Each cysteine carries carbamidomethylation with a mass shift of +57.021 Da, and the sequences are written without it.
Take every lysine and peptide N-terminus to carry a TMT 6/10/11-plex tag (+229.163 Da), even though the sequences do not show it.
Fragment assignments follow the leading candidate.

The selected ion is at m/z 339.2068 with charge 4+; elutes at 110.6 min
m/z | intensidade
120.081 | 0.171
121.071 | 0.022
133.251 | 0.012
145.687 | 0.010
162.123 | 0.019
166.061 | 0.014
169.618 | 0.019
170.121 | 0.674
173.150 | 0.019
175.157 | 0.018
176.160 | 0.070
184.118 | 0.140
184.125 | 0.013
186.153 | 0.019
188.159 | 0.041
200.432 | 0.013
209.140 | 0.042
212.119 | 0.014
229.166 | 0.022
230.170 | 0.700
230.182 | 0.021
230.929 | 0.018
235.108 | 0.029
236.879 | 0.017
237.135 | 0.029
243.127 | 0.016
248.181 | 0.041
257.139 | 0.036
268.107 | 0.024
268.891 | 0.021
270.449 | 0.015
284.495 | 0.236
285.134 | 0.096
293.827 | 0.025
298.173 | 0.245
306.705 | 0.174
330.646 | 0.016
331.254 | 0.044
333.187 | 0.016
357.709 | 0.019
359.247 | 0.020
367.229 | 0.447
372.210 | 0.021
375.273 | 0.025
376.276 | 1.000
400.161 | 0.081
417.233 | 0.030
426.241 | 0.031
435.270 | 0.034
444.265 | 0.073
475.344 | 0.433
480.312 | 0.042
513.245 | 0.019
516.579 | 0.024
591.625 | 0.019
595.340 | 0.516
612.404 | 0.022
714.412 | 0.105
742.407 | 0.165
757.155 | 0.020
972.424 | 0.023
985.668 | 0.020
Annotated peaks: y1+ +K 376.276 | y2+ +V 475.344 | y3+ +H 612.404 | y3++ 306.705 | b1+ +H 367.229 | b1++ 184.118 | b2+ +L 480.312 | b3+ +D 595.340 | b3++ 298.173 | b4+ +F 742.407 | b5+++ +H 293.827 | y1-NH3+ 359.247 | a4+ 714.412 | int HV-CO 209.140 | int HV 237.135 | int FH-CO 257.139 | int FH 285.134 | int DFH 400.161 | int LDFH 513.245 | imm F 120.081 | tag ion 230.170
Matches:
  HLDFHVK: 99%
Modified residues: only the fixed ones
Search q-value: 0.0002
Measured neutral mass: 1352.798 Da

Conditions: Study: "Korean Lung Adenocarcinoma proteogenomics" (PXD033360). The sample derives from Homo sapiens. Experimental condition: material: lung tissue; clinical group: never-smoker lung adenocarcinoma without EGFR or ALK alteration; extract: tryptic peptides, high-pH reversed-phase fraction, global proteome; fraction: 9. Digestion of the proteins employed trypsin. Mass spectrometer: Q Exactive. Fragmentation method: HCD.